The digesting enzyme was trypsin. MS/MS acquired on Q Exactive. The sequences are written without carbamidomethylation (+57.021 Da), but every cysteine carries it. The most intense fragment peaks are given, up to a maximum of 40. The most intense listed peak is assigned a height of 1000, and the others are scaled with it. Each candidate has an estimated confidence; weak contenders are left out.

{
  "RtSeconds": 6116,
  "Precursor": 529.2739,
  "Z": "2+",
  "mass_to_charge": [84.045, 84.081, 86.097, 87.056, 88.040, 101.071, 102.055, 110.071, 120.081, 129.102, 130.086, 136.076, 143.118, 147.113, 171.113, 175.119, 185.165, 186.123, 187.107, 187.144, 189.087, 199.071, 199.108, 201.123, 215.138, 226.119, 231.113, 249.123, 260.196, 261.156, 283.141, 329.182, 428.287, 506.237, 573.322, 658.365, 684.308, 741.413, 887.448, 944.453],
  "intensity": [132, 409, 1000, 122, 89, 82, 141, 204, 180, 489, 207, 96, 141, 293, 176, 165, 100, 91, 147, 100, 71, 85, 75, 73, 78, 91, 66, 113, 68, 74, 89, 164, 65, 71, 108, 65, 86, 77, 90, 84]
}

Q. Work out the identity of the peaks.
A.
86.097 immonium L/I
129.102 y1-H2O
84.081 immonium K-NH3
147.113 y1
130.086 y1-NH3
110.071 immonium H
120.081 immonium F
171.113 b2
143.118 a2
87.056 immonium N
88.040 immonium D
684.308 b6
944.453 y8
261.156 y2
658.365 y5

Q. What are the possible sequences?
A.
1) LGNDFHINK (prob. 0.99)

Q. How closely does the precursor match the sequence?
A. By calculation the m/z is 529.2749, which means an error of -1.9 ppm.

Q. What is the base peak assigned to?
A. m/z 86.097 represents immonium L/I, namely the immonium ion of leucine or isoleucine.

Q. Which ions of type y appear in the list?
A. y1, y2, y5 and y8.